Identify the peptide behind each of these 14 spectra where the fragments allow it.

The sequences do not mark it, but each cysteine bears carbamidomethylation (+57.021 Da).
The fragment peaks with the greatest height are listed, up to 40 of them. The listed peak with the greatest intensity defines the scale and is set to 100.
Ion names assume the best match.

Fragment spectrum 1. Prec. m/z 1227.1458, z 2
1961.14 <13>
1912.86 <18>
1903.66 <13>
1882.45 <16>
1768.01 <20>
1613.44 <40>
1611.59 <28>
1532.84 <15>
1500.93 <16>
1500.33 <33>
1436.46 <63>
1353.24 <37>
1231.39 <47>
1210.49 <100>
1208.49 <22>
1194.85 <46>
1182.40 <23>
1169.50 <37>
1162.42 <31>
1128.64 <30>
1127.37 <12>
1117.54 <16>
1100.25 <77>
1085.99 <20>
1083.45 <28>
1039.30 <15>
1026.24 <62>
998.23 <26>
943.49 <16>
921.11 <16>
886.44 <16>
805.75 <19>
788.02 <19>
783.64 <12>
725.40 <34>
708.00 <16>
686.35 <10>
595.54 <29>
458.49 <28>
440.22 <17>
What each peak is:
m/z 686.35: y6+
m/z 1210.49: y11+
m/z 1353.24: y12+
m/z 1500.33: y13+
m/z 1613.44: y14+
m/z 1912.86: y17+
m/z 725.40: b7+
m/z 1100.25: b10+
m/z 440.22: y4-H2O+
m/z 1083.45: b10-NH3+
Proposed peptides:
  NLEALALDLM(ox)E(me)PEQAVDLTLPK | possible, 40%

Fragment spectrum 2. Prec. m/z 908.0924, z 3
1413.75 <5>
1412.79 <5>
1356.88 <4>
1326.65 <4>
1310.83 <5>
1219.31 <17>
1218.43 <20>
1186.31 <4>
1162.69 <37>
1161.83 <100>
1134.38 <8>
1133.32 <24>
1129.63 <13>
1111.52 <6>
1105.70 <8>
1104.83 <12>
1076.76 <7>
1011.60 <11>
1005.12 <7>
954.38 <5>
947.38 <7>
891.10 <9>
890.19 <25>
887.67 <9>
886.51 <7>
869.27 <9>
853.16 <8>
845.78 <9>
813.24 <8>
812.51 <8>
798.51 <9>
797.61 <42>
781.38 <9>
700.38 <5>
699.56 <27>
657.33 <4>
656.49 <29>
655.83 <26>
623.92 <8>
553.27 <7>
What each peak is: none made
Proposed peptides: unidentified

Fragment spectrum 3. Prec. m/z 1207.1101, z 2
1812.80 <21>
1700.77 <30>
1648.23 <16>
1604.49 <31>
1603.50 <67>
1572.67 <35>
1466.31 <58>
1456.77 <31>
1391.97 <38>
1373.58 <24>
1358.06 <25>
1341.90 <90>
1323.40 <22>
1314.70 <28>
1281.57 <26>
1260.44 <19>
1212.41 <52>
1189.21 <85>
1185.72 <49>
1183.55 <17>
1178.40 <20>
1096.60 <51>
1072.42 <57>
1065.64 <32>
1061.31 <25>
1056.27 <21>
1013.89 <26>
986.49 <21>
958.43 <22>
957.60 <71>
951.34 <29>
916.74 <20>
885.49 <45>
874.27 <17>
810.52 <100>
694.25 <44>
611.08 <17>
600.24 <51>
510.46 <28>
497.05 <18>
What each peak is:
m/z 600.24: y5+
m/z 810.52: y7+
m/z 957.60: y8+
m/z 1072.42: y9+
m/z 1314.70: y11+
m/z 1572.67: y13+
m/z 1700.77: y14+
m/z 497.05: b4+
m/z 1212.41: b10+
m/z 1456.77: b12+
m/z 1603.50: b13+
m/z 1183.55: y10-H2O+
m/z 1323.40: b11-H2O+
m/z 958.43: y8+ isotope
m/z 1604.49: b13+ isotope
Proposed peptides:
  (ac)-LLDIESQEELEDFPLPTVQR | unlikely, 35%

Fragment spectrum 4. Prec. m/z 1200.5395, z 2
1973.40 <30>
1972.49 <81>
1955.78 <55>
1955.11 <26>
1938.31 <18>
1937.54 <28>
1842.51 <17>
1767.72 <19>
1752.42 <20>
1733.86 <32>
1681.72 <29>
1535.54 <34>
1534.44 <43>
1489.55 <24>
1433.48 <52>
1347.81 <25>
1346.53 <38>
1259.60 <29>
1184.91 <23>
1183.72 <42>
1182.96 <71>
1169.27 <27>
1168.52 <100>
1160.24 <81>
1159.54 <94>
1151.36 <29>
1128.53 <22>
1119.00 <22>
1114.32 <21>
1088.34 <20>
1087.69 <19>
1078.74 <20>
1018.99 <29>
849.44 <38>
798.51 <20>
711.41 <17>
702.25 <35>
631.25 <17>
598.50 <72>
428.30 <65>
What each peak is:
m/z 428.30: y4+
m/z 598.50: y6+
m/z 711.41: y7+
m/z 798.51: y8+
m/z 1259.60: y12+
m/z 1346.53: y13+
m/z 1433.48: y14+
m/z 1534.44: y15+
m/z 849.44: y16++
m/z 1078.74: y20++
m/z 1972.49: b18+
m/z 1842.51: b17-NH3+
m/z 1535.54: y15+ isotope
m/z 1973.40: b18+ isotope
Proposed peptides:
  QDMEQAM(diox)TSSEM(ox)ANSLGLPALK | unlikely, 35%

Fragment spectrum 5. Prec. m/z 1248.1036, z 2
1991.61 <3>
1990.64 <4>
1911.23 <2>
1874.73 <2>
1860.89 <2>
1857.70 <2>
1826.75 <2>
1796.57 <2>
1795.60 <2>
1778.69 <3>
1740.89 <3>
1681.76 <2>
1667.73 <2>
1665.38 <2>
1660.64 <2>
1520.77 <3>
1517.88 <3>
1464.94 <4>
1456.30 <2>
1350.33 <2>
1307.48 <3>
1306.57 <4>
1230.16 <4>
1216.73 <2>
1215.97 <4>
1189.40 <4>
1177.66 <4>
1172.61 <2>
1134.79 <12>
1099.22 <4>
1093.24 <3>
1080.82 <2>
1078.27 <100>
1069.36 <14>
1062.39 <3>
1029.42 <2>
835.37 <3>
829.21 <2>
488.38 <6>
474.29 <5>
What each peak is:
m/z 488.38: y4+
m/z 835.37: y7+
m/z 1062.39: y9+
m/z 1177.66: y10+
m/z 1306.57: y11+
m/z 1520.77: y13+
m/z 1029.42: y17++
m/z 1078.27: y18++
m/z 1134.79: y19++
m/z 1189.40: b10+
m/z 1660.64: b14+
m/z 1860.89: b16+
m/z 1778.69: y15-NH3+
m/z 1172.61: b10-NH3+
m/z 1069.36: y18-H2O++ or y18-NH3++
m/z 1307.48: y11+ isotope
Proposed peptides:
  NLIPFDQM(ox)TIEDLNEAFPE(me)TK | possible, 45%
  NLIPFDQM(ox)TIEDLNE(me)AFPETK | possible, 40%
Same sequence; the site is what is uncertain.

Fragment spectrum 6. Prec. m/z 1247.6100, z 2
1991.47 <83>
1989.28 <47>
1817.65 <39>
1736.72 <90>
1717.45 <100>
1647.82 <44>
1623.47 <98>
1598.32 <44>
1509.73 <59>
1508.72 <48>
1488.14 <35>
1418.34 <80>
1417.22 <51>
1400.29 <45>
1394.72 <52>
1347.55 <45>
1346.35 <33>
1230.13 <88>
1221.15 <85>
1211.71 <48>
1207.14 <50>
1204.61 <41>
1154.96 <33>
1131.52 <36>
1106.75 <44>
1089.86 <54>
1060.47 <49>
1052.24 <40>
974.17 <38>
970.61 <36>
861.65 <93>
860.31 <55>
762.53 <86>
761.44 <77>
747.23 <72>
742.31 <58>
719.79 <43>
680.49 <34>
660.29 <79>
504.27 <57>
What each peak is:
m/z 504.27: y4+
m/z 660.29: y6+
m/z 761.44: y7+
m/z 860.31: y8+
m/z 1060.47: y10+
m/z 1131.52: y11+
m/z 742.31: b7-NH3+
Proposed peptides:
  QAADM(ox)ILLDDNFASIVTGVE(me)EGR | unlikely, 20%
  QAADM(ox)ILLDDNFASIVTGVEE(me)GR | unlikely, 20%
Same sequence; the site is what is uncertain.

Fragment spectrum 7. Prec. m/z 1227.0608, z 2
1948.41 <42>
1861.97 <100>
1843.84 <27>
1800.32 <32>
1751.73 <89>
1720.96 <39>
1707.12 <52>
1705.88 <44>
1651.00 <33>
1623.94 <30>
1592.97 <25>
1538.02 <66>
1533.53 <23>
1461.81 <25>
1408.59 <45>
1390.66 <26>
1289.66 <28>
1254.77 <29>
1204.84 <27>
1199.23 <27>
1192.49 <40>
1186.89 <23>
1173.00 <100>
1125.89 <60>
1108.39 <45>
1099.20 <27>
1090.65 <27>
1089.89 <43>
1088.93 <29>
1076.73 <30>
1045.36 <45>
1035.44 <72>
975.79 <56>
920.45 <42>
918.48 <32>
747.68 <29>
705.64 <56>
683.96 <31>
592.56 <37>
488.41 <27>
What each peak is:
m/z 592.56: y5+
m/z 705.64: y6+
m/z 920.45: y8+
m/z 1035.44: y9+
m/z 1408.59: y12+
m/z 1538.02: y13+
m/z 1651.00: y14+
m/z 1751.73: y15+
m/z 1108.39: y19++
m/z 1045.36: b9+
m/z 1289.66: b11+
m/z 1533.53: b13+
m/z 1861.97: b16+
m/z 1099.20: y19-H2O++
m/z 1843.84: b16-H2O+
m/z 1390.66: y12-H2O+ or a12+
Proposed peptides:
  (+26)-VLGENYTLEDEEDSQICTVGR | likely, 75%

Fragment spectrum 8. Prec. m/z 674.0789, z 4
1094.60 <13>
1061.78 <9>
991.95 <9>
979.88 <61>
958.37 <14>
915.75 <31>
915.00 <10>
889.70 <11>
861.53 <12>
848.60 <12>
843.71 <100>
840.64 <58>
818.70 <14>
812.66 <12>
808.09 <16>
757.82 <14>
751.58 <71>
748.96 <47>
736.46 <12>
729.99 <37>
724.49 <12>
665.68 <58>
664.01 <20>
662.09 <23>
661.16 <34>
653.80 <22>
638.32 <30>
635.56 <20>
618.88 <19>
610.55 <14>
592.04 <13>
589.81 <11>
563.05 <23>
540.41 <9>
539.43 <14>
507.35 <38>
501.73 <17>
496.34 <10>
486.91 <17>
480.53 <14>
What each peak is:
m/z 507.35: y4+
m/z 635.56: y5+
m/z 736.46: y6+
m/z 661.16: y11++
m/z 751.58: b12++
m/z 808.09: b13++
m/z 843.71: b14++
m/z 915.00: b15++
m/z 610.55: b15+++
m/z 979.88: b16++
m/z 729.99: b18+++
m/z 748.96: b19+++
m/z 840.64: b21+++
Proposed peptides:
  RLQEDKEQM(ox)AQQLAE(me)ETQGFQR | likely, 65%
  RLQEDKEQM(ox)AQQLAEE(me)TQGFQR | unlikely, 20%
Same sequence; the site is what is uncertain.

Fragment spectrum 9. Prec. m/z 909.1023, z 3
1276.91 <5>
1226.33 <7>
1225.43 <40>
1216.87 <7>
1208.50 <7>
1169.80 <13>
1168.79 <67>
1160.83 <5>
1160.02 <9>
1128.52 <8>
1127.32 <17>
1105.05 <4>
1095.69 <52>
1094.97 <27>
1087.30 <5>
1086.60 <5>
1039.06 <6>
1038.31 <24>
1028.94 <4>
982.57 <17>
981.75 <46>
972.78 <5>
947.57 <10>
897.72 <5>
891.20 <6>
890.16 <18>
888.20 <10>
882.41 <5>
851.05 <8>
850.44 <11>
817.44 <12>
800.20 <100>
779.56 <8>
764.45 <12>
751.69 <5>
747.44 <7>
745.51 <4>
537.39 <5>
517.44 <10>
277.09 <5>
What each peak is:
m/z 517.44: y5+
m/z 745.51: y7+
m/z 947.57: y9+
m/z 1208.50: y11+
m/z 751.69: y14++
m/z 800.20: y15++
m/z 850.44: y16++
m/z 981.75: y18++
m/z 1038.31: y19++
m/z 1094.97: y20++
m/z 1168.79: y21++
m/z 779.56: y21+++
m/z 1225.43: y22++
m/z 817.44: y22+++
m/z 277.09: b2+
m/z 537.39: b4+
m/z 764.45: b6+
m/z 1127.32: b9+
m/z 890.16: b15++
m/z 1105.05: b19++
m/z 747.44: b6-NH3+
m/z 1160.02: y21-H2O++ or y21-NH3++
Proposed peptides:
  (+26)-SYLFNIM(ox)DTPGHVNFSDEVTAGLR | probable, 85%
Error: -0.1 ppm

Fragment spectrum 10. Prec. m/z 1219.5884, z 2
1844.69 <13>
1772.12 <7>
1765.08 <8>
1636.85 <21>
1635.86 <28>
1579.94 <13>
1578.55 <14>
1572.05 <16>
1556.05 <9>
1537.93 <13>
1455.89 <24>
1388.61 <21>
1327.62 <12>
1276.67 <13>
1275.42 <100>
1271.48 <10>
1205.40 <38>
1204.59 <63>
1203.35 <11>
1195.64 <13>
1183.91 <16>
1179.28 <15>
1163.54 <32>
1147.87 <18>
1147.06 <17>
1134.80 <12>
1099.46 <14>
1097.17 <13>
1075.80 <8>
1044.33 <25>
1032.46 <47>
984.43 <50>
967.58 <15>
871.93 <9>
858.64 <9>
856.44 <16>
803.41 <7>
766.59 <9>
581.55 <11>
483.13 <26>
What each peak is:
m/z 856.44: y7+
m/z 984.43: y8+
m/z 1204.59: y10+
m/z 1275.42: y11+
m/z 1388.61: y12+
m/z 1578.55: y13+
m/z 1635.86: y14+
m/z 1099.46: y19++
m/z 803.41: b8+
m/z 1163.54: b11+
m/z 1032.46: b10-H2O+
m/z 483.13: a6+
m/z 1205.40: y10+ isotope
m/z 1636.85: y14+ isotope
Proposed peptides:
  GALVLGYEGW(kyn)LAGYQM(ox)NFETAK | possible, 40%

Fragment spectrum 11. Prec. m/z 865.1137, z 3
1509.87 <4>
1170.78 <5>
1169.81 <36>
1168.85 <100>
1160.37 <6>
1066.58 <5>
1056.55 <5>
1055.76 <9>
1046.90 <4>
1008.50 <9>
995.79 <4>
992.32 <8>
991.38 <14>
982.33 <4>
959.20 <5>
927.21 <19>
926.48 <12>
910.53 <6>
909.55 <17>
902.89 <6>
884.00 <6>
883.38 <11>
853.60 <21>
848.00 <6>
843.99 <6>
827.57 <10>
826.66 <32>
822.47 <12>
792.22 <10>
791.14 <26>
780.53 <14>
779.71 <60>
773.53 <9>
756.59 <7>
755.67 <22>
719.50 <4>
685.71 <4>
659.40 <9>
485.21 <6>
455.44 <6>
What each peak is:
m/z 659.40: y5+
m/z 909.55: y7+
m/z 455.44: y7++
m/z 1008.50: y8+
m/z 1509.87: y12+
m/z 755.67: y12++
m/z 791.14: y13++
m/z 826.66: y14++
m/z 883.38: y15++
m/z 926.48: y16++
m/z 991.38: y17++
m/z 1055.76: y18++
m/z 1168.85: y20++
m/z 779.71: y20+++
m/z 822.47: y21+++
m/z 1066.58: b10-H2O+
m/z 959.20: b17-H2O++
m/z 910.53: y7+ isotope
Proposed peptides:
  EKPEEESLAAPTW(kyn)LVHLQQVER | probable, 85%
Error: +0.3 ppm

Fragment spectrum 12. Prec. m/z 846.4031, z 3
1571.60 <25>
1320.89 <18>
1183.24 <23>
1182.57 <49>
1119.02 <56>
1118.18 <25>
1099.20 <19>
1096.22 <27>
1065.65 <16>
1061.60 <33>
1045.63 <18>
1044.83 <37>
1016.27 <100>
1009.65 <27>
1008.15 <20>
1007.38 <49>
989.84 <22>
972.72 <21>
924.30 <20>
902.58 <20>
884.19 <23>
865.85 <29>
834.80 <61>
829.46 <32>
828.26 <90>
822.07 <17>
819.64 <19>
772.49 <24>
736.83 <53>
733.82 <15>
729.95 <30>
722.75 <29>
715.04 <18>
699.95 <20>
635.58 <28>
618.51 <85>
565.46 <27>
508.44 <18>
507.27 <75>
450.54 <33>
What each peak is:
m/z 450.54: y3+
m/z 507.27: y4+
m/z 635.58: y5+
m/z 736.83: y6+
m/z 865.85: y7+
m/z 1320.89: y11+
m/z 729.95: b12++
m/z 1016.27: b17++
m/z 1044.83: b18++
m/z 1118.18: b19++
m/z 618.51: y5-NH3+
m/z 828.26: b14-H2O++
m/z 1007.38: b17-H2O++
m/z 508.44: y4+ isotope
Proposed peptides:
  LQEDKEQM(ox)AQQLAE(me)ETQGFQR | unlikely, 15%
  LQEDKEQM(ox)AQQLAEE(me)TQGFQR | unlikely, 5%
  LQEDKE(me)QM(ox)AQQLAEETQGFQR | unlikely, 5%
  LQE(me)DKEQM(ox)AQQLAEETQGFQR | unlikely, 5%
Same sequence; the site is what is uncertain.

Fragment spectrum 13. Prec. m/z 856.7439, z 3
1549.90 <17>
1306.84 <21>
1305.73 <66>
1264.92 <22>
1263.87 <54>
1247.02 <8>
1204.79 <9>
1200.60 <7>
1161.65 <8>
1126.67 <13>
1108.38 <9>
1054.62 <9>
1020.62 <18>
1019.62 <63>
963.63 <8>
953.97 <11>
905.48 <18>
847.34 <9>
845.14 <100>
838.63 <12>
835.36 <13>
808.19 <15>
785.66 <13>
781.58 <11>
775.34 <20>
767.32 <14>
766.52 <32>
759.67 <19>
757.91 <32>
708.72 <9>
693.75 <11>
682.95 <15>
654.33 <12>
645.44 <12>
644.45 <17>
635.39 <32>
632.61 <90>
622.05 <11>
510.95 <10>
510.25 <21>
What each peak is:
m/z 759.67: y6+
m/z 1019.62: y8+
m/z 1263.87: y10+
m/z 632.61: y10++
m/z 682.95: y11++
m/z 1204.79: b11+
m/z 1305.73: b12+
m/z 1549.90: b14+
m/z 775.34: b14++
m/z 781.58: y14-H2O++
m/z 644.45: b12-H2O++
m/z 766.52: b14-H2O++
m/z 905.48: b16++ or y7-NH3+
m/z 1020.62: y8+ isotope
m/z 1264.92: y10+ isotope
m/z 1306.84: b12+ isotope
Proposed peptides:
  VW(diox)EDRPSSAGSTPFPYNPLIM(ox)R | unlikely, 30%

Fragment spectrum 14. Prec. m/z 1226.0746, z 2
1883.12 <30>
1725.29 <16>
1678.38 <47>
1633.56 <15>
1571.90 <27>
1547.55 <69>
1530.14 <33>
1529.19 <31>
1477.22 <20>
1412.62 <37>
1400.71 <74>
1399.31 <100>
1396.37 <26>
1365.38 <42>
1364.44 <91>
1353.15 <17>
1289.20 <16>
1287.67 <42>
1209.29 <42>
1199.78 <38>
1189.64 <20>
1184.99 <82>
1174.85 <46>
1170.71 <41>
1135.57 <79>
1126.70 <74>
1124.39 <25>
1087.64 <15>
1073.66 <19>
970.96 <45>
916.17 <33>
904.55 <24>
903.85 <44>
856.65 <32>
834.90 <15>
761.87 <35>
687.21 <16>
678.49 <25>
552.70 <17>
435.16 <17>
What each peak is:
m/z 1364.44: y12+
m/z 1087.64: b10+
m/z 1287.67: b12+
m/z 1400.71: b13+
m/z 1547.55: b14+
m/z 1135.57: b21++
m/z 1365.38: y12+ isotope
Proposed peptides:
  (+26)-STGKPTLYNVSLIM(ox)SDTASTCY | unlikely, 35%

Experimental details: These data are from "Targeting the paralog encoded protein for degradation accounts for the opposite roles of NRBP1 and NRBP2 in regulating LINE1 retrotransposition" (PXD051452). This one is from Homo sapiens. Digestion: trypsin. Fragment masses are of low resolution, good to about 0.5 m/z.